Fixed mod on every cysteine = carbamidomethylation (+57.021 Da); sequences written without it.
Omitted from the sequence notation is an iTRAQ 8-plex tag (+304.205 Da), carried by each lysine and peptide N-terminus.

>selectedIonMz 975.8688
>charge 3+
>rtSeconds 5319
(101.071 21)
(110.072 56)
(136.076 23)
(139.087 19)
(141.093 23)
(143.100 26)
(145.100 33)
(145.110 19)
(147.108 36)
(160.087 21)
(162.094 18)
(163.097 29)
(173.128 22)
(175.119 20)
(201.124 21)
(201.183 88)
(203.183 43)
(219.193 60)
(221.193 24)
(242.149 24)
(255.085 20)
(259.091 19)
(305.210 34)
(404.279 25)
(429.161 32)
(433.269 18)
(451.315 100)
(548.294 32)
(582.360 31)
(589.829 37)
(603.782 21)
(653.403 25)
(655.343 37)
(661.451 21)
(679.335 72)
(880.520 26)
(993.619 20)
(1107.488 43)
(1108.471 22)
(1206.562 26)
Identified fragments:
* 451.315 = y1+
* 582.360 = y2+
* 653.403 = y3+
* 880.520 = y5+
* 993.619 = y6+
* 433.269 = b1+
* 548.294 = b2+
* 679.335 = b3+
* 1107.488 = b7+
* 1206.562 = b8+
* 429.161 = internal PSED
* 101.071 = Q immonium
* 305.210 = cleaved tag
Candidate: QDMPSEDVVSLQVSLINLAMK [99%]
Chemical formula: C113[13C]14H217N31[15N]2O40S2; Calculated mass: 2924.5812 Da; Mass error: +1.1 ppm; Share of listed intensity explained: 37%; Observed mass: 2924.585 Da; Order not fixed by the main ion series: P4-D7, V9-L15, N17-L18

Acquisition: The sample was sourced from Homo sapiens. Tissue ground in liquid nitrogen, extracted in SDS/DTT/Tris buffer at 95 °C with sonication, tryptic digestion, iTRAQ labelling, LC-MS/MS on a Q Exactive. The protein sample was treated with trypsin for digestion. The measurements were made on Q Exactive.